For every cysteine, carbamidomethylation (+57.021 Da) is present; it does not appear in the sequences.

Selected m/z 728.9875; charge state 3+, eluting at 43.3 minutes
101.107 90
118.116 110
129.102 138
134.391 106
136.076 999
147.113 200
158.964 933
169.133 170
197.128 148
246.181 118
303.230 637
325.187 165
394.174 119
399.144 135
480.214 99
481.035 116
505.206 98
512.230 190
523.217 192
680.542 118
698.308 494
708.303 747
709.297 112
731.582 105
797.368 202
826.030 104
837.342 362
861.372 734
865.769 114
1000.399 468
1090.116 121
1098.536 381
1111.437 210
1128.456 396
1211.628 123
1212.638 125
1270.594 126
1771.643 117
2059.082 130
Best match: NHM(+15.99)LWYPVQYEGQECSK
Reliability: 0.99
Other possibilities: none in contention
PTMs: oxidation on M3; Mass error: +0.1 ppm; Matched intensity: 62%; Bond coverage: 11 of 16; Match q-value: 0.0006; Protein: Negative aliphatic amidase regulator (amiC, P74390); Position in protein: 147-163; Observed mass: 2183.941 Da
Ions assigned: 101.107 -> imm. K; 129.102 -> y1-H2O; 136.076 -> imm. Y; 147.113 -> y1; 169.133 -> internal PV-CO; 197.128 -> internal PV; 325.187 -> internal PVQ; 394.174 -> y3; 399.144 -> b3; 505.206 -> y4-H2O; 512.230 -> b4; 523.217 -> y4; 698.308 -> b5; 708.303 -> y6; 797.368 -> b6-CH4SO; 837.342 -> y7; 861.372 -> b6; 1000.399 -> y8; 1111.437 -> y9-NH3; 1128.456 -> y9

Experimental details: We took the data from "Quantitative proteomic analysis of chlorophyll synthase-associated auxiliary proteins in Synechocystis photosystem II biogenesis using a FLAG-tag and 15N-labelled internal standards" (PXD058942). In terms of species, the sample is from Synechocystis sp. PCC 6803. Thylakoid membranes solubilized with dodecyl-maltoside and glycol-diosgenin; anti-FLAG immunoaffinity purification of FLAG-ChlG; eluate spiked with 15N-labelled concatenated peptide standard; Lys-C/trypsin digestion; LC-MS/MS on Q Exactive HF. Proteins were cut into peptides with trypsin. MS used: Q Exactive HF.